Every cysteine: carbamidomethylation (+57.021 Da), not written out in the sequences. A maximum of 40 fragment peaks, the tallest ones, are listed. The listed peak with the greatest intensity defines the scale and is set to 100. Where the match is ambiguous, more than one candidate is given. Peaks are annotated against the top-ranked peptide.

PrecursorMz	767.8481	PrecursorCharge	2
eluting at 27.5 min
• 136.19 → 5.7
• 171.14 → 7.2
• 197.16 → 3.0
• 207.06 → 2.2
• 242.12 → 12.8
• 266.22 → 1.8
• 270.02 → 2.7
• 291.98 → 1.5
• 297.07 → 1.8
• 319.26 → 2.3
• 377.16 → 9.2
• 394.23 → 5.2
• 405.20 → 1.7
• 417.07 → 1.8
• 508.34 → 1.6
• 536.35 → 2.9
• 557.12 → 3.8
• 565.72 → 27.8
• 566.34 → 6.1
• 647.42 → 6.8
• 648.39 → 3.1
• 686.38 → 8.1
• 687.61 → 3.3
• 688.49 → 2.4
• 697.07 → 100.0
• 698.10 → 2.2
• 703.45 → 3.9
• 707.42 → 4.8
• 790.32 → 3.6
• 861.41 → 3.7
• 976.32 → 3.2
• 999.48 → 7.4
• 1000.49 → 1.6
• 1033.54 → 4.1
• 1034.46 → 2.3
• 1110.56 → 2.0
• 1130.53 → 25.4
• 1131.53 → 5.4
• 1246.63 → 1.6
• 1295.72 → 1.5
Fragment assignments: 703.45: y6 | 790.32: y7 | 976.32: y9 | 1033.54: y10 | 1130.53: y11 | 565.72: y11^2 | 647.42: y12^2 | 171.14: b2 | 242.12: b3 | 405.20: b4 | 686.38: y6-NH3 | 377.16: a4 | 136.19: Imm-Y | 1034.46: y10 iso1 | 1131.53: y11 iso1
Match: LGAYPGDASGNDNQR
Confidence: near certain, 99%
Lower-ranked matches: none
Monoisotopic mass: 1533.6808 Da | Matched intensity: 43% | Cleavages seen: 7 of 14 | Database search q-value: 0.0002 | Protein: Urease subunit alpha (ureC, A0A1S1P8W5) | Measured neutral mass: 1533.682 Da | Residues whose order the peaks leave open: L1-G2, D7-A8, G10-R15

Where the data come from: Origin (species): Methylorubrum extorquens PA1. Cells lysed in 8 M urea by sonication, reduced with TCEP, alkylated with iodoacetamide, trypsin-digested, C18-desalted; nanoLC on a 50 cm EASY-Spray C18 column, Orbitrap Fusion DDA top-speed with HCD and ion-trap MS2. Sample conditions: strain: PA1; material: bacterial cells; setting: in planta (Arabidopsis thaliana phyllosphere). The protease used was trypsin. Fragment spectra were generated by HCD and measured on Orbitrap Fusion. Fragment tolerance: 0.5 m/z.